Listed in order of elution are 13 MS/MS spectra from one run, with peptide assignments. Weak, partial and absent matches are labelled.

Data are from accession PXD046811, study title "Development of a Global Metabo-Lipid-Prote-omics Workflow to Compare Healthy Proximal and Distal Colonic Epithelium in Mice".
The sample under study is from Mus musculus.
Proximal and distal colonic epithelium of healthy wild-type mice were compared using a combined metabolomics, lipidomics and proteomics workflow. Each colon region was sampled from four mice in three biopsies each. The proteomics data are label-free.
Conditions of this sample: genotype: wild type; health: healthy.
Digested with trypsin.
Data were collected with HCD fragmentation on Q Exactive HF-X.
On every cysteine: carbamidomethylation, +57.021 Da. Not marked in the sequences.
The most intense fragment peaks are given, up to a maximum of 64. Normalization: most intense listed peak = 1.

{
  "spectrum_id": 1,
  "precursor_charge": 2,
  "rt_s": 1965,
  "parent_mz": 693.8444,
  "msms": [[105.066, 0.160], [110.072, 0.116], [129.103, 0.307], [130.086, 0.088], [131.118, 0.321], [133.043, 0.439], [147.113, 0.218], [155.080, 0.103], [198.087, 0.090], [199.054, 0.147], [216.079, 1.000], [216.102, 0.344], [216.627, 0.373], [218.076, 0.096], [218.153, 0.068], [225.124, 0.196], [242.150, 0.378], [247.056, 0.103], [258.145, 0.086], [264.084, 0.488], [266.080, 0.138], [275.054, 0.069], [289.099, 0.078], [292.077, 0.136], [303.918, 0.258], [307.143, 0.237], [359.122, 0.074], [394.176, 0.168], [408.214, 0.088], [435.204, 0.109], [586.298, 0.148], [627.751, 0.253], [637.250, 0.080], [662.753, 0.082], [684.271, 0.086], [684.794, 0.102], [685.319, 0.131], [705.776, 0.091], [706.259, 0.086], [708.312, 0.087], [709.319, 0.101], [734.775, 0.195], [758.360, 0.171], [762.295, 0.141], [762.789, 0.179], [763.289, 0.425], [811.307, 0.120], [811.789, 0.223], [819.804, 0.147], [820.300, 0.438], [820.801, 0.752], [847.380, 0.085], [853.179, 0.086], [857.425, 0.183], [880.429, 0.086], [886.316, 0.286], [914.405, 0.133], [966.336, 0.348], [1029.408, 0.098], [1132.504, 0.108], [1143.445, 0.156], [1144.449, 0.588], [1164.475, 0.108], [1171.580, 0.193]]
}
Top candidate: SQSQVVNHICSK - probable
PTMs: only the fixed ones
Formula: C56H95N19O20S
Theoretical neutral mass: 1385.6721 Da
Precursor mass error: +1.5 ppm
Cleavages seen: 6 of 11
Ions assigned:
Imm-H	110.07
y1-H2O	129.10
y1-NH3	130.09
Imm-C(cam)	133.04
y1	147.11
b2-H2O	198.09
y3	394.18
y10++	586.30
y6	758.36
y7	857.43
b8	880.43
y10	1171.58

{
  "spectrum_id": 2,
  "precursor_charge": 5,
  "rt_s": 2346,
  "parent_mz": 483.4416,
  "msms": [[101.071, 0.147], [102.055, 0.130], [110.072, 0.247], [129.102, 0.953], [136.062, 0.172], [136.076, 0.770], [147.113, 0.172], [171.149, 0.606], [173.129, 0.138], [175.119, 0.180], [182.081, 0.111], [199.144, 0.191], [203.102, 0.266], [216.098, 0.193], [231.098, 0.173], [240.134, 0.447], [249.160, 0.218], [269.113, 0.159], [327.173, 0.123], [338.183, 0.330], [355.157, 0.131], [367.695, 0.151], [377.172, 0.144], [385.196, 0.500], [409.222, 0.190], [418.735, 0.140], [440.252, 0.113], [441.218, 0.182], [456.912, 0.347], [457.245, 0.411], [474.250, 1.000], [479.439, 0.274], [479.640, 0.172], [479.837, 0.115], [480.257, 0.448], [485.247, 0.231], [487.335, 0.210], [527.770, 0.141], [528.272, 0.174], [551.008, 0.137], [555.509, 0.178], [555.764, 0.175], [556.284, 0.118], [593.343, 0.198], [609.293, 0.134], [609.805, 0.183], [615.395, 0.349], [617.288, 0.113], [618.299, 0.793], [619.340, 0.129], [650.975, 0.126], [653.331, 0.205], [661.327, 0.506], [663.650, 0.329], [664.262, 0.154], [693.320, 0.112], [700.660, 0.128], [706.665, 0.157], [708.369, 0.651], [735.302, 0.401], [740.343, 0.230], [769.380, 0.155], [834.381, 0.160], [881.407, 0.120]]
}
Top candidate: LYDRDVASATPEKAENPAGHGSK - uncertain
Ions assigned:
Imm-E	102.06
Imm-H	110.07
y1-H2O	129.10
Imm-Y	136.08
y1	147.11
a2	249.16
y7++	327.17
y13+++	441.22
p-H2O^5	479.84
y5	485.25
y6	556.28
y7	653.33
y13++	661.33

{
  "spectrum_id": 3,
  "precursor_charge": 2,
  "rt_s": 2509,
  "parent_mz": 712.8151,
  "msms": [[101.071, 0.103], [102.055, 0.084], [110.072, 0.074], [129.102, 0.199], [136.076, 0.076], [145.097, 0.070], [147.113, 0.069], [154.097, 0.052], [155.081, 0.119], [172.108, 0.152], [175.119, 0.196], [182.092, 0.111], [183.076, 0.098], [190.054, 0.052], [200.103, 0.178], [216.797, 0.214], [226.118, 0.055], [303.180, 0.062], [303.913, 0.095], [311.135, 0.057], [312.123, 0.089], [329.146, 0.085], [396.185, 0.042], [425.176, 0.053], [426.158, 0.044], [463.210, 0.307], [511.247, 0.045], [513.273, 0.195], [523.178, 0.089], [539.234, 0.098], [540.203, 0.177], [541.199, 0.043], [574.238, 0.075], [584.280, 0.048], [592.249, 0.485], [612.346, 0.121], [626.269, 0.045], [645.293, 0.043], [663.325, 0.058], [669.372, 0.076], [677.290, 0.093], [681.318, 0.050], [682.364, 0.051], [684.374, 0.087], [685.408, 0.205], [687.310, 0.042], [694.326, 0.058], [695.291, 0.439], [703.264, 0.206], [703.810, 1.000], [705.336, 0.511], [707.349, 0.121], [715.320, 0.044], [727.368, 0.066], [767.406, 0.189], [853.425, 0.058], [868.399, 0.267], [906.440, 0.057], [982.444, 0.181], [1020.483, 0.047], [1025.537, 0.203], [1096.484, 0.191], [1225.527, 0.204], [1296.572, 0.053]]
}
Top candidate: QAENNYLECQR - secure
PTMs: only the fixed ones
Formula: C57H89N19O22S
Theoretical neutral mass: 1423.6150 Da
Precursor mass error: +0.4 ppm
Cleavages seen: 10 of 10
Ions assigned:
a1	101.07
Imm-E	102.06
Imm-Y	136.08
a2	172.11
y1	175.12
b2-H2O	182.09
b2-NH3	183.08
b2	200.10
y2	303.18
b3-H2O	311.14
b3-NH3	312.12
b3	329.15
b4-H2O	425.18
b4-NH3	426.16
y3	463.21
b5-NH3	540.20
y4-H2O	574.24
y4	592.25
b6-NH3	703.26
p-H2O++	703.81
y5	705.34
y6	868.40
y7	982.44
y8	1096.48
y9	1225.53
y10	1296.57

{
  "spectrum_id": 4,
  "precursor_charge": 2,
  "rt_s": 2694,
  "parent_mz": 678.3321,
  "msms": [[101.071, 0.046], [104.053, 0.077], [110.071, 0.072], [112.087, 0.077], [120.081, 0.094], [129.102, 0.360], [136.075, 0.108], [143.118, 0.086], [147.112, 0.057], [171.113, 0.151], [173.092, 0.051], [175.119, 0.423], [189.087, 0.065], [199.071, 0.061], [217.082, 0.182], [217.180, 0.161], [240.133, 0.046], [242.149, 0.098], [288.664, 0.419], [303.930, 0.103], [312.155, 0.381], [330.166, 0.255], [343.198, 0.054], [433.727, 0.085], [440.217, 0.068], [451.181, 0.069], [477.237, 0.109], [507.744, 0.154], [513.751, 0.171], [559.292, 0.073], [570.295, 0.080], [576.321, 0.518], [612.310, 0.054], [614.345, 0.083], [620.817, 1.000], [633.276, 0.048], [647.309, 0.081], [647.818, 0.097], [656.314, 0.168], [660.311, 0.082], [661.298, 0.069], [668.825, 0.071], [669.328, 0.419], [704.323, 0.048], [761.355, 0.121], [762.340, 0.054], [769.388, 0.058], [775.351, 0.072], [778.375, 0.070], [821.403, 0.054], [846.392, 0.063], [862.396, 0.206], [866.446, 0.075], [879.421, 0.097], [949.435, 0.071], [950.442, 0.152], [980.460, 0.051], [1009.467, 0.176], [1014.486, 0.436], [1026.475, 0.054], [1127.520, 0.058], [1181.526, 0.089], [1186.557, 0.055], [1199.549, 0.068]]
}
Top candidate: DTLFTSDSGTRR - secure
PTMs: none
Formula: C55H90N18O22
Theoretical neutral mass: 1354.6477 Da
Precursor mass error: +1.4 ppm
Cleavages seen: 7 of 11
Ions assigned:
Imm-R-NH3	112.09
Imm-F	120.08
y1	175.12
a2	189.09
b2-H2O	199.07
b2	217.08
b3-H2O	312.16
b3	330.17
y8++	440.22
internal-FTSD	451.18
b4	477.24
y9++	513.75
y5-NH3	559.29
y10++	570.30
y5	576.32
y11-NH3++	612.31
y11++	620.82
b6-H2O	647.31
p-H2O++	669.33
y7-NH3	761.36
y7	778.38
y8-NH3	862.40
y8	879.42
y9-NH3	1009.47

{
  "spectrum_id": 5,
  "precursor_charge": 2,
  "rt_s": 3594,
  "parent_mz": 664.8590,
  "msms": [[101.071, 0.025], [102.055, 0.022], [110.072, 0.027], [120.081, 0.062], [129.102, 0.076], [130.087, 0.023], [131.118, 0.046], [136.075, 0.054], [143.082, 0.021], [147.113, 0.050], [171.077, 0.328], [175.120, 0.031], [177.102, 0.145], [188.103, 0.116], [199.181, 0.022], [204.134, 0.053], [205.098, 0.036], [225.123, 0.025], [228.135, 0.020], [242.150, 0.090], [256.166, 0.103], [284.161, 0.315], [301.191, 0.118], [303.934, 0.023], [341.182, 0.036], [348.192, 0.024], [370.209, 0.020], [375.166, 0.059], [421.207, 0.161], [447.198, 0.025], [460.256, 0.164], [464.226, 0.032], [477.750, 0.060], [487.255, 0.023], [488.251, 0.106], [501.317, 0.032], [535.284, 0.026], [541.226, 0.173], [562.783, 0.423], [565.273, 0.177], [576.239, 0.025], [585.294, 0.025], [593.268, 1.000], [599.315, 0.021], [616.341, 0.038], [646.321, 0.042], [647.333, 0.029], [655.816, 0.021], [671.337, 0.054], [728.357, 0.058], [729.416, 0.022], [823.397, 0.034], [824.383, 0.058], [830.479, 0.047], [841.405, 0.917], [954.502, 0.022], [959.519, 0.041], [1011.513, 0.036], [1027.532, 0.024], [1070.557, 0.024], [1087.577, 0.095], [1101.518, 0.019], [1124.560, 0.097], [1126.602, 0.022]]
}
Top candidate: LQQETLDVQVR - probable
PTMs: none
Formula: C56H97N17O20
Theoretical neutral mass: 1327.7096 Da
Precursor mass error: -4.6 ppm
Cleavages seen: 7 of 10
Ions assigned:
Imm-Q	101.07
Imm-E	102.06
y1	175.12
b2-NH3	225.12
b2	242.15
b3	370.21
y4	501.32
y9-H2O++	535.28
y5-NH3	599.32
y5	616.34
y6	729.42
y7	830.48
y8	959.52
y9-NH3	1070.56
y9	1087.58

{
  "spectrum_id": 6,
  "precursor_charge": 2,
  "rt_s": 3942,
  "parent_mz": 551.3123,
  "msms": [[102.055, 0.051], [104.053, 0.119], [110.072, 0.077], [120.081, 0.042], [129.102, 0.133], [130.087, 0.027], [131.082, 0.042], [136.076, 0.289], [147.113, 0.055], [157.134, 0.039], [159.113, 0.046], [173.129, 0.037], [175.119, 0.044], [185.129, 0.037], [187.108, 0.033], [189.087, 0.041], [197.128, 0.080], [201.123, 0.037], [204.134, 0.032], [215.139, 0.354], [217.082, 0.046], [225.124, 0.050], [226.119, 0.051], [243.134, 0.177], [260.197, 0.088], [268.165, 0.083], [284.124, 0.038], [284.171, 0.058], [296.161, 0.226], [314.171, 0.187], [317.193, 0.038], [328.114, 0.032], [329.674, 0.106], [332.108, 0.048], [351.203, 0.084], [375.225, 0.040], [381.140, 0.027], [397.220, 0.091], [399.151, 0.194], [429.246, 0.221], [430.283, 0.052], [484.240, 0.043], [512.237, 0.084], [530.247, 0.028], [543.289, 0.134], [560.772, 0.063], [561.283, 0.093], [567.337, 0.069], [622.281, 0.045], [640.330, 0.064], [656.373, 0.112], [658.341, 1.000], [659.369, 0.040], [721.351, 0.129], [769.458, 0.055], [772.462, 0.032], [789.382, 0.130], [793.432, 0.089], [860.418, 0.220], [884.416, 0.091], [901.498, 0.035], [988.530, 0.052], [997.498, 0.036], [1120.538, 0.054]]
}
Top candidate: ISELEAALQK - probable
PTMs: none
Formula: C48H84N12O17
Theoretical neutral mass: 1100.6077 Da
Precursor mass error: +2.1 ppm
Cleavages seen: 5 of 9
Ions assigned:
Imm-E	102.06
y1-H2O	129.10
y1-NH3	130.09
y1	147.11
a2	173.13
b2	201.12
y6	659.37
y7	772.46
y8	901.50
y9	988.53
Likely co-fragmented peptide: ELAMPGEDLK (2+), giving b2 243.13, y2 260.20, b3 314.17, y3 375.23, y5 561.28, y6 658.34, y7 789.38, y8 860.42

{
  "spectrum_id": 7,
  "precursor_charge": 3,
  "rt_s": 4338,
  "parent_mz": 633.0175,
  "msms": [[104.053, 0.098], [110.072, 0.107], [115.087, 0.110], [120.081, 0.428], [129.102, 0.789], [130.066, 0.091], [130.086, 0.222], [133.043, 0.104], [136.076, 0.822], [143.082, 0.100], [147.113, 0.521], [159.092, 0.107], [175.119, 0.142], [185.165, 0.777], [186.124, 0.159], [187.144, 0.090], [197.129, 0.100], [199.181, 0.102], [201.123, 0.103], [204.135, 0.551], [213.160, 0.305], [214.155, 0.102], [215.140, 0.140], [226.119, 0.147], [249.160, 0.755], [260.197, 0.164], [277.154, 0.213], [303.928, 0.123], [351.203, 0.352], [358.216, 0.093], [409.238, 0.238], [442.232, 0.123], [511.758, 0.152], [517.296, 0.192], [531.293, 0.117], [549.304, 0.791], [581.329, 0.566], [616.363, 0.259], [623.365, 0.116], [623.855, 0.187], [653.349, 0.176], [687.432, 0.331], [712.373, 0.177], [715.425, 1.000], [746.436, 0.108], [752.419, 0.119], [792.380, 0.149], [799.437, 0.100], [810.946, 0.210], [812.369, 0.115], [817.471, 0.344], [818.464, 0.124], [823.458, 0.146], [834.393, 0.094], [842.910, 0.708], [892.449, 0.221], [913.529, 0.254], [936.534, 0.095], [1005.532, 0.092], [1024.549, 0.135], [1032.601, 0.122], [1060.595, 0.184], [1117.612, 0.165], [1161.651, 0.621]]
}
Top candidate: IYSGTLTPQLAVHNINR - probable
PTMs: none
Formula: C84H137N25O25
Theoretical neutral mass: 1896.0217 Da
Precursor mass error: +4.7 ppm
Cleavages seen: 7 of 16
Ions assigned:
Imm-H	110.07
Imm-Y	136.08
y1	175.12
a2	249.16
b2	277.15
y10++	581.33
y5	653.35
y6	752.42
y15++	810.95
y7	823.46
y8	936.53
y10	1161.65
Likely co-fragmented peptide: RFVNVVPTFGK (2+), giving y1 147.11, y2 204.14, y3 351.20, y5 549.30, b6 715.43, b8 913.53, b9 1060.60, b10 1117.61

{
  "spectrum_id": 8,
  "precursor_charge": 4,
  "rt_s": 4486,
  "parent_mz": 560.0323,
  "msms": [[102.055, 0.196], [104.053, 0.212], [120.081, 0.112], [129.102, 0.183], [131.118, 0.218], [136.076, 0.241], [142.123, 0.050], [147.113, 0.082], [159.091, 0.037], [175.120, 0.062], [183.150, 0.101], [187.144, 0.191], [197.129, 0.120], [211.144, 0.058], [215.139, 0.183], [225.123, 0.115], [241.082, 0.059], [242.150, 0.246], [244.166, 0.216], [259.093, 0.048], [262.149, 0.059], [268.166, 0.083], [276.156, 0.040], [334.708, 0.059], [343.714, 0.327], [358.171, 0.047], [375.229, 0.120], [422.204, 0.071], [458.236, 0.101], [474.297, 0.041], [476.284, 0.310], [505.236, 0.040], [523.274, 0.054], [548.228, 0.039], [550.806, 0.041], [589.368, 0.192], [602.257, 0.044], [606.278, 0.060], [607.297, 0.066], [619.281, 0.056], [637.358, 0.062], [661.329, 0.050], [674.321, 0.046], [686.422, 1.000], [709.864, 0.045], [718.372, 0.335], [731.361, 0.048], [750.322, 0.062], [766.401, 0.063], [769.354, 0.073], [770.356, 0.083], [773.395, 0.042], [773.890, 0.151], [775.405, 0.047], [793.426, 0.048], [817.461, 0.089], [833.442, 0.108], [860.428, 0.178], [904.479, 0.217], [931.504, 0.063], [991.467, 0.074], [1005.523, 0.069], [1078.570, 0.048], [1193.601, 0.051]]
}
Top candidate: KKVEEVLEEEEEEYVVEK - probable
PTMs: none
Formula: C98H157N21O38
Theoretical neutral mass: 2236.0998 Da
Precursor mass error: +0.1 ppm
Cleavages seen: 7 of 17
Ions assigned:
Imm-E	102.06
b2++	129.10
Imm-Y	136.08
y1	147.11
y2	276.16
y3	375.23
y4	474.30
y5	637.36
y6	766.40

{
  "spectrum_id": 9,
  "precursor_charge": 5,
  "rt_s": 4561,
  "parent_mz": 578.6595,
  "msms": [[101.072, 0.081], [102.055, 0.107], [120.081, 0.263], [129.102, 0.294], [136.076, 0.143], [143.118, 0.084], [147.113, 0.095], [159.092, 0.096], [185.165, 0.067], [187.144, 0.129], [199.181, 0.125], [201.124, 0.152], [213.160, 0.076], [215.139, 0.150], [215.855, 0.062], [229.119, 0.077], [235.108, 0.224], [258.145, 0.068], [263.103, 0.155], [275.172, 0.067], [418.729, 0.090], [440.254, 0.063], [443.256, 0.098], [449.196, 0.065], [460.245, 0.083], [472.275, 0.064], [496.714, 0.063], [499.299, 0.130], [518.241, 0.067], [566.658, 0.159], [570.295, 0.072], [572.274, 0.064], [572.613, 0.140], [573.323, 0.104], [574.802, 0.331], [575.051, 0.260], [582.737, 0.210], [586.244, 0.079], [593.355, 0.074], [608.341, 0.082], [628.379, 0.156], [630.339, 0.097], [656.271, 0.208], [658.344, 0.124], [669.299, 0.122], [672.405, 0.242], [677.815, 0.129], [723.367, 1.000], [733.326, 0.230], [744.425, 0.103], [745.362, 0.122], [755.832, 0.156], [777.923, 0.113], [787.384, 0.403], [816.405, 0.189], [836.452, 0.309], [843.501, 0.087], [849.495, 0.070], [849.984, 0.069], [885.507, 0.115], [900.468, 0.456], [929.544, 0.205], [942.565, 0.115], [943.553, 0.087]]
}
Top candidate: KGLAYCETHYNQLFGDVCFHCNR - probable
PTMs: only the fixed ones
Formula: C125H181N37O37S3
Theoretical neutral mass: 2888.2581 Da
Precursor mass error: +1.0 ppm
Cleavages seen: 7 of 22
Ions assigned:
Imm-Q	101.07
Imm-E	102.06
Imm-F	120.08
Imm-Y	136.08
y3	449.20
y7++	496.71
y12+++	518.24
p-H2O^5	575.05
y9++	582.74
y4	586.24
y10++	656.27
b11++	669.30
y5	733.33

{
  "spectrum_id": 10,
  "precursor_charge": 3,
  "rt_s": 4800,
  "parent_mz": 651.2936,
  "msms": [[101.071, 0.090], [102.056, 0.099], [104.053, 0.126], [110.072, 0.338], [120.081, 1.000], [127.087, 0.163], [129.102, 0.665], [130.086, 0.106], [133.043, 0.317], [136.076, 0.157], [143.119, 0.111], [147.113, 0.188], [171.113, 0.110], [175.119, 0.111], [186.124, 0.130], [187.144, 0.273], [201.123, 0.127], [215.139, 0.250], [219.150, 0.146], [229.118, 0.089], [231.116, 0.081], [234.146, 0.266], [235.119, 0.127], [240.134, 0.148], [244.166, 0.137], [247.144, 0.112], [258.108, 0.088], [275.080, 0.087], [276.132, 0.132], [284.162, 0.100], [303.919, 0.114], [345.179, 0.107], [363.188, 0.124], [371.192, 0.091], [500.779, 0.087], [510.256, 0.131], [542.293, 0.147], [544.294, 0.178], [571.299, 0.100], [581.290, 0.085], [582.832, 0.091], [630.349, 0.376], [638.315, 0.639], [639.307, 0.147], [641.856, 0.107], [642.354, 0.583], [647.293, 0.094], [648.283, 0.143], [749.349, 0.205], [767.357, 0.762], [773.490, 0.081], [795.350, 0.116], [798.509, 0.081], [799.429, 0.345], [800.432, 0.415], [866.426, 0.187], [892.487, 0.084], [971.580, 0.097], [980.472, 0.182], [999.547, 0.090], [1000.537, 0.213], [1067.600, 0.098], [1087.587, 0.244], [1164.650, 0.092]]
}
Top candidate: QKYGGMFCNVEGAFESK - secure
PTMs: only the fixed ones
Formula: C85H126N22O27S2
Theoretical neutral mass: 1950.8604 Da
Precursor mass error: -0.7 ppm
Cleavages seen: 9 of 16
Ions assigned:
a1	101.07
Imm-E	102.06
Imm-M	104.05
b2-H2O++	120.08
y1-H2O	129.10
y1-NH3	130.09
Imm-C(cam)	133.04
Imm-Y	136.08
y1	147.11
y2	234.15
b2-NH3	240.13
internal-EGA	258.11
internal-GAF	276.13
y3-H2O	345.18
y3	363.19
y4	510.26
y5	581.29
y6	638.32
b6-H2O	647.29
b6-NH3	648.28
y7-H2O	749.35
y7	767.36
b14++	795.35
y8	866.43
y9	980.47

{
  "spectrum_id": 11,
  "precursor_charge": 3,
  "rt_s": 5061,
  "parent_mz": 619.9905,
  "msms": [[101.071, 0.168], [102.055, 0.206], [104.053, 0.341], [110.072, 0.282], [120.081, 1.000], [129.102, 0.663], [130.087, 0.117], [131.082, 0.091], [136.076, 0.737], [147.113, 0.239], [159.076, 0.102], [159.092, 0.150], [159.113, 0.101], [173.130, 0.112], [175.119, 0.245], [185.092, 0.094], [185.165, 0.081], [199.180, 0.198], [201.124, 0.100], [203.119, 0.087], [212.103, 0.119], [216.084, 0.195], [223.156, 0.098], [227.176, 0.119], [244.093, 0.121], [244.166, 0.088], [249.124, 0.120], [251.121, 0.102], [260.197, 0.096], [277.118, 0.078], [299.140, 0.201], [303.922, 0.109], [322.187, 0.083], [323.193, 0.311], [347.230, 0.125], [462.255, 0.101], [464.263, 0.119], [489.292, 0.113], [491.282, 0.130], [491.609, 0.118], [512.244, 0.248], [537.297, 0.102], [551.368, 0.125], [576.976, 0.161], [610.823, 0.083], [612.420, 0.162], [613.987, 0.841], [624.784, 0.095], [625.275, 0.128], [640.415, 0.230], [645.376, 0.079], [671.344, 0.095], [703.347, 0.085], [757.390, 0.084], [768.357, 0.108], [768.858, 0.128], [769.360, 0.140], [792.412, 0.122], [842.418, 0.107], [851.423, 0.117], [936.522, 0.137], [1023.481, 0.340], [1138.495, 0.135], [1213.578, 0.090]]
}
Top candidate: EQELREWIEGVTGRR - probable
PTMs: none
Formula: C79H128N26O26
Theoretical neutral mass: 1856.9493 Da
Precursor mass error: +0.2 ppm
Cleavages seen: 5 of 14
Ions assigned:
Imm-Q	101.07
a1	102.06
Imm-W	159.09
y1	175.12
y6++	323.19
y4	489.29
y9++	537.30
y14+++	576.98
p-H2O+++	613.99
y6	645.38
y11-NH3++	671.34
y7-NH3	757.39
b6-NH3	768.36
y13-NH3++	792.41
b14++	842.42
b9	1213.58

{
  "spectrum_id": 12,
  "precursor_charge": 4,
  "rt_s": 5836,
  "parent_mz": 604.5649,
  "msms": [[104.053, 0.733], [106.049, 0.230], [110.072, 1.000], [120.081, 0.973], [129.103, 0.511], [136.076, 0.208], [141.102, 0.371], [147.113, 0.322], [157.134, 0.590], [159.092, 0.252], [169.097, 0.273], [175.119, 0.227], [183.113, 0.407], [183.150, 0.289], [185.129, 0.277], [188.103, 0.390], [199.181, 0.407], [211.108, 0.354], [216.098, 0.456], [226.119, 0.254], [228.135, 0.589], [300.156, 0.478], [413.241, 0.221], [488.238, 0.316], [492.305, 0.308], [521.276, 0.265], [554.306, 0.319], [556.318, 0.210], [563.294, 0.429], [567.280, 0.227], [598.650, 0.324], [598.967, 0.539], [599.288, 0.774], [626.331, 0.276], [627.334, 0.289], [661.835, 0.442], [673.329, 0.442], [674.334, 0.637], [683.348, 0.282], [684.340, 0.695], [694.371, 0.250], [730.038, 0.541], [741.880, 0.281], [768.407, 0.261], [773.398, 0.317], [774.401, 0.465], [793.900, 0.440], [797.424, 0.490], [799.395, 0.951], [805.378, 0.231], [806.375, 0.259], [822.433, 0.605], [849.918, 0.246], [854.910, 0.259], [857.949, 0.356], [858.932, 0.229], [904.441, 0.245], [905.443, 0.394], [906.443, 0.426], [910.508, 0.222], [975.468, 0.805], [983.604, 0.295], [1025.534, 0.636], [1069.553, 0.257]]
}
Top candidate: LNPLKDEPWPLHPWEPGSFR - probable
PTMs: none
Formula: C115H163N29O29
Theoretical neutral mass: 2414.2172 Da
Precursor mass error: +5.5 ppm
Cleavages seen: 5 of 19
Ions assigned:
Imm-H	110.07
Imm-F	120.08
Imm-W	159.09
y1	175.12
b2-NH3	211.11
b2	228.14
y8++	488.24
y5	563.29
y11++	661.84
y18+++	730.04
y8	975.47

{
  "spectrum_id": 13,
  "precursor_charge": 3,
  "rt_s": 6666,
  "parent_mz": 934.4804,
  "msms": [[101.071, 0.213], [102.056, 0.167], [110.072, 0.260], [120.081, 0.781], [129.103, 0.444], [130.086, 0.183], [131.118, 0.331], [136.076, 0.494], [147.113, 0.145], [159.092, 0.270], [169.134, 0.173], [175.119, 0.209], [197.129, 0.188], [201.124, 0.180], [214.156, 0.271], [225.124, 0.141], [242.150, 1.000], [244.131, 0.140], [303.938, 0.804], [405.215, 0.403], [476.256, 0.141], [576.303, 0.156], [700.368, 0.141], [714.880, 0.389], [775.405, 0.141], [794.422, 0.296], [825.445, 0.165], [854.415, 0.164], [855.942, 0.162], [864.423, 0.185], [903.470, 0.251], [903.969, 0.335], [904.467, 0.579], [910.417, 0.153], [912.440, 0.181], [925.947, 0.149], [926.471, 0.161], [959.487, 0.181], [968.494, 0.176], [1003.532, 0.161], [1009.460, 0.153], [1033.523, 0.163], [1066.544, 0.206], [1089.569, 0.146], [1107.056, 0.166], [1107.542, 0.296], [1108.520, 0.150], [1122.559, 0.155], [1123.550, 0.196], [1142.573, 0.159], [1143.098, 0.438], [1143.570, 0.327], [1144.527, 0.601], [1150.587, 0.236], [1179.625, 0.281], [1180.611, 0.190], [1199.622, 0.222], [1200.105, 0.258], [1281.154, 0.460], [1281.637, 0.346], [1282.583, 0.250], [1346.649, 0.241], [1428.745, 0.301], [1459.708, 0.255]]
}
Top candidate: LQYLAFMQPHLLGNEFTHLEFPR - probable
PTMs: none
Formula: C132H193N33O33S
Theoretical neutral mass: 2800.4159 Da
Precursor mass error: +1.2 ppm
Cleavages seen: 8 of 22
Ions assigned:
Imm-Q	101.07
Imm-E	102.06
Imm-H	110.07
Imm-F	120.08
Imm-Y	136.08
y1	175.12
a2	214.16
b2-NH3	225.12
b2	242.15
b3	405.22
y15++	903.97
y15++ 13C	904.47
y16-NH3++	959.49
y17++	1033.52
y18++	1107.06
y19++	1142.57
y11	1346.65